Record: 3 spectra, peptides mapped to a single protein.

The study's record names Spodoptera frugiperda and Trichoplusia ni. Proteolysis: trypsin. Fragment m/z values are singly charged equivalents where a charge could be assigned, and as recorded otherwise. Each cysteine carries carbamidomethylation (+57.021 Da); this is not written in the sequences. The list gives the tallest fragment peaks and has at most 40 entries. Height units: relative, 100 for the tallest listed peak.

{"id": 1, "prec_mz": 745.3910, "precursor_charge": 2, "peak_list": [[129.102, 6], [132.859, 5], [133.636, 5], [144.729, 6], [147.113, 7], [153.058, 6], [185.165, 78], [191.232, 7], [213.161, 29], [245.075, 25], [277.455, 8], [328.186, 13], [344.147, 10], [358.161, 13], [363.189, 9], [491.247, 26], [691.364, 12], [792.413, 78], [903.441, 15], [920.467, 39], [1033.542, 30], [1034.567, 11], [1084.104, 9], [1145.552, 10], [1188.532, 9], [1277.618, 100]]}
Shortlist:
1. LVDELQTSLQSEK, probability 99%
Fragment annotation: 1277.618 -> y11 | 792.413 -> y7 | 185.165 -> a2 | 920.467 -> y8 | 1033.542 -> y9 | 213.161 -> b2 | 491.247 -> y4 | 245.075 -> internal DE | 903.441 -> y8-NH3 | 358.161 -> internal DEL | 328.186 -> b3 | 691.364 -> y6 | 1145.552 -> y10-NH3 | 344.147 -> internal VDE | 363.189 -> y3 | 147.113 -> y1 | 129.102 -> y1-H2O

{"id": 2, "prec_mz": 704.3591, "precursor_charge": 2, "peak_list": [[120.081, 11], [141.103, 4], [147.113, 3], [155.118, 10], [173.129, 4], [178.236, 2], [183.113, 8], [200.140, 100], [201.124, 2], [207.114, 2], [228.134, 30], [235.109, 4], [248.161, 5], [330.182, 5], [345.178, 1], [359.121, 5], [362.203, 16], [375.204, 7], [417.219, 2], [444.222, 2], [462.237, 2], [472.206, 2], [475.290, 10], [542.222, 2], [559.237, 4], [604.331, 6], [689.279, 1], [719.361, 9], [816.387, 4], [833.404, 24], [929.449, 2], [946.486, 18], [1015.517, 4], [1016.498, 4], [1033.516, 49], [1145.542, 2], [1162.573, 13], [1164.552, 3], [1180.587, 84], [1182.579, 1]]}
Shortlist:
1. NIFSLNDEINTK, probability 99%
Fragment annotation: 200.140 -> a2 | 1180.587 -> y10 | 1033.516 -> y9 | 228.134 -> b2 | 833.404 -> y7 | 946.486 -> y8 | 362.203 -> y3 | 1162.573 -> y10-H2O | 120.081 -> Imm-F | 475.290 -> y4 | 719.361 -> y6 | 183.113 -> internal SL-H2O | 375.204 -> b3 | 604.331 -> y5 | 248.161 -> y2 | 359.121 -> internal NDE | 173.129 -> internal SL-CO | 1016.498 -> y9-NH3 | 235.109 -> internal FS | 147.113 -> y1 | 444.222 -> b4-H2O | 462.237 -> b4 | 201.124 -> internal SL | 207.114 -> internal FS-CO | 472.206 -> internal LNDE | 345.178 -> y3-NH3

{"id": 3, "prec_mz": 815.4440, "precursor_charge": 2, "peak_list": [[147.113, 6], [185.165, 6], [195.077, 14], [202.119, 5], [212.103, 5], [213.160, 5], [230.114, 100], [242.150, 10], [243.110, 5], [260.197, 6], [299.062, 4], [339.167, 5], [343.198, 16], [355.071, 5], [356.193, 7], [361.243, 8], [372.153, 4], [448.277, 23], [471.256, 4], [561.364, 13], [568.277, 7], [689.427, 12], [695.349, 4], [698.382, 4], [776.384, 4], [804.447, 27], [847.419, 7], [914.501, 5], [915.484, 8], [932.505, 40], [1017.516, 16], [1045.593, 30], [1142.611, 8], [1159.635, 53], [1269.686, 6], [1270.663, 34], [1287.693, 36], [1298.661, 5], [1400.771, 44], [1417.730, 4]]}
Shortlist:
1. TQIQNLQDQLSTLK, probability 99%
Fragment annotation: 230.114 -> b2 | 1159.635 -> y10 | 1400.771 -> y12 | 932.505 -> y8 | 1287.693 -> y11 | 1270.663 -> y11-NH3 | 1045.593 -> y9 | 804.447 -> y7 | 448.277 -> y4 | 343.198 -> b3 | 561.364 -> y5 | 689.427 -> y6 | 242.150 -> internal QI | 1142.611 -> y10-NH3 | 361.243 -> y3 | 915.484 -> y8-NH3 | 356.193 -> internal IQN | 568.277 -> b5-NH3 | 260.197 -> y2 | 147.113 -> y1 | 1269.686 -> y11-H2O | 202.119 -> a2 | 212.103 -> b2-H2O | 243.110 -> internal QN | 914.501 -> y8-H2O | 698.382 -> b6 | 471.256 -> b4 | 372.153 -> internal QDQ

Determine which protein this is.
Thyroid receptor-interacting protein 11-like isoform X1 (LOC113505488, A0A7E5WV30, Trichoplusia ni).